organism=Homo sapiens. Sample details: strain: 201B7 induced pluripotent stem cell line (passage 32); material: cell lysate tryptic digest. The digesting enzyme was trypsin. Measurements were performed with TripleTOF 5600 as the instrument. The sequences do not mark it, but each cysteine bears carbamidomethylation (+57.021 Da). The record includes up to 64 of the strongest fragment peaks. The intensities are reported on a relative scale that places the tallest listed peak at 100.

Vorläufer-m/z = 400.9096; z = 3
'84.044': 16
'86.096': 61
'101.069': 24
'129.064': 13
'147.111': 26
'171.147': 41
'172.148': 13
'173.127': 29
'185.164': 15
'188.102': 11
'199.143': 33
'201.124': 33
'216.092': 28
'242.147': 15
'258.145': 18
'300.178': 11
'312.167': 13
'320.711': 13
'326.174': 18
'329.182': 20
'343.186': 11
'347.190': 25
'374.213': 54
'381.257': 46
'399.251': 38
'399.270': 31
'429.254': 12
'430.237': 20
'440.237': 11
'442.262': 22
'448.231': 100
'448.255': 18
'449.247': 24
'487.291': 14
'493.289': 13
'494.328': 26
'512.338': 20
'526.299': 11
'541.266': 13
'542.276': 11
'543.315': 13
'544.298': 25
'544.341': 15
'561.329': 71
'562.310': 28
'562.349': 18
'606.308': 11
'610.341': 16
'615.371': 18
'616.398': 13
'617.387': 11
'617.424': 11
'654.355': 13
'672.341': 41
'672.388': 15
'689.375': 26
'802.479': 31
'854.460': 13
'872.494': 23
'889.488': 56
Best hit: VVISLQLTAEK, probability 99%
Modified residues: none
Elemental formula: C54H97N13O17
Calculated monoisotopic mass: 1199.7125 Da
Error: -4.6 ppm
Protein: Peroxiredoxin-6 (PRDX6, P30041)
Measured neutral mass: 1199.707 Da
Stretches of unproven order: A9-E10
Assignments:
'84.044': 16 "imm E-H2O"
'86.096': 61 "imm L/I"
'101.069': 24 "imm Q"
'129.064': 13 "?"
'147.111': 26 "y1"
'171.147': 41 "a2"
'172.148': 13 "?"
'173.127': 29 "?"
'185.164': 15 "?"
'188.102': 11 "?"
'199.143': 33 "b2"
'201.124': 33 "?"
'216.092': 28 "?"
'242.147': 15 "int. LQ"
'258.145': 18 "y2-H2O"
'300.178': 11 "?"
'312.167': 13 "?"
'320.711': 13 "?"
'326.174': 18 "?"
'329.182': 20 "y3-H2O"
'343.186': 11 "?"
'347.190': 25 "y3"
'374.213': 54 "?"
'381.257': 46 "?"
'399.251': 38 "b4"
'399.270': 31 "?"
'429.254': 12 "?"
'430.237': 20 "?"
'440.237': 11 "?"
'442.262': 22 "int. ISLQ"
'448.231': 100 "y4"
'448.255': 18 "?"
'449.247': 24 "?"
'487.291': 14 "?"
'493.289': 13 "y9-NH3(2+)"
'494.328': 26 "b5-H2O"
'512.338': 20 "b5"
'526.299': 11 "?"
'541.266': 13 "?"
'542.276': 11 "?"
'543.315': 13 "y5-H2O"
'544.298': 25 "y5-NH3"
'544.341': 15 "?"
'561.329': 71 "y5"
'562.310': 28 "?"
'562.349': 18 "?"
'606.308': 11 "?"
'610.341': 16 "?"
'615.371': 18 "?"
'616.398': 13 "?"
'617.387': 11 "?"
'617.424': 11 "?"
'654.355': 13 "?"
'672.341': 41 "y6-NH3"
'672.388': 15 "?"
'689.375': 26 "y6"
'802.479': 31 "?"
'854.460': 13 "?"
'872.494': 23 "?"
'889.488': 56 "y8"